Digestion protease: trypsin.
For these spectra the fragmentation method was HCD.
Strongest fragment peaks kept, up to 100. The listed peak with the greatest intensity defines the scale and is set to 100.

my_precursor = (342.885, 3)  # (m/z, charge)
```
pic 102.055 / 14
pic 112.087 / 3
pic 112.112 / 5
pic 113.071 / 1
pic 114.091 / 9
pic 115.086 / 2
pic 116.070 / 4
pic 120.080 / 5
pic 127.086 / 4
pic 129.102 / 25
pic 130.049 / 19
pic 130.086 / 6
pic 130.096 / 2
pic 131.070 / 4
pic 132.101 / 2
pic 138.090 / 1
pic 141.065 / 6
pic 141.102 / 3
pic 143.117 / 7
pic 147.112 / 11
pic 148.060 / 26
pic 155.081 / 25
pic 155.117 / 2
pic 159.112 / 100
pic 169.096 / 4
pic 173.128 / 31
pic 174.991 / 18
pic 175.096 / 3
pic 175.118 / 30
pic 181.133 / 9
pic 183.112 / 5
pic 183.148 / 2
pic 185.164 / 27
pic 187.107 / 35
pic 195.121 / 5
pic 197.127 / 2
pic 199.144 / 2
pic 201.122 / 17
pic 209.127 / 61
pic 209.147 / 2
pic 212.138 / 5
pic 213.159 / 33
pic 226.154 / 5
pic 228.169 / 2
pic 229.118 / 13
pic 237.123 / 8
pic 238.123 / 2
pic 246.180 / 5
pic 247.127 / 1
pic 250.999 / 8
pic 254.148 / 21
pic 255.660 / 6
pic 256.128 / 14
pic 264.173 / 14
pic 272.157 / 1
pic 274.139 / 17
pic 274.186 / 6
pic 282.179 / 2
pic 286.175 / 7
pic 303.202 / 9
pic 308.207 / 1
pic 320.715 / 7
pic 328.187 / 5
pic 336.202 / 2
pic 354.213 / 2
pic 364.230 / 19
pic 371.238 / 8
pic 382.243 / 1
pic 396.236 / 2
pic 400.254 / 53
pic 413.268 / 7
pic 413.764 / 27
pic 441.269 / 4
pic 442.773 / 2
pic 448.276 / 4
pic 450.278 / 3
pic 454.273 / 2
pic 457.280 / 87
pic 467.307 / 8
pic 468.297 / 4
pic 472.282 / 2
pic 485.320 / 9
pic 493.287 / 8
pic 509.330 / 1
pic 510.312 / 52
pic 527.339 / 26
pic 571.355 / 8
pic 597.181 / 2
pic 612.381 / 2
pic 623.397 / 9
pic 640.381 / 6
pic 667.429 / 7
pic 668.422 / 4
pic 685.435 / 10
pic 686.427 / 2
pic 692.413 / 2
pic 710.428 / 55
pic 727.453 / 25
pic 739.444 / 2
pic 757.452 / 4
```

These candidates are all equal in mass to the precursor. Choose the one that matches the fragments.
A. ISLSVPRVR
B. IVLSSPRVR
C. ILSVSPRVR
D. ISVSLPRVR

D
Series b and y, matched ions: 7 for A, 7 for B, 6 for C and 10 for D.

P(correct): 0.99
Identified fragments:
112.09 imm(R-NH3)
173.13 a2
175.12 y1
183.11 b2-H2O
201.12 b2
255.66 y4-NH3²⁺
256.13 int. SVS-H2O
264.17 y4²⁺
274.14 int. SVS
274.19 y2
282.18 b3-H2O
320.72 y5²⁺
364.23 y6²⁺
413.76 y7²⁺
448.28 y8-H2O²⁺
454.27 int. SLPR
457.28 y8²⁺
509.33 y4-H2O
510.31 y4-NH3
527.34 y4
623.40 y5-NH3
710.43 y6-NH3
727.45 y6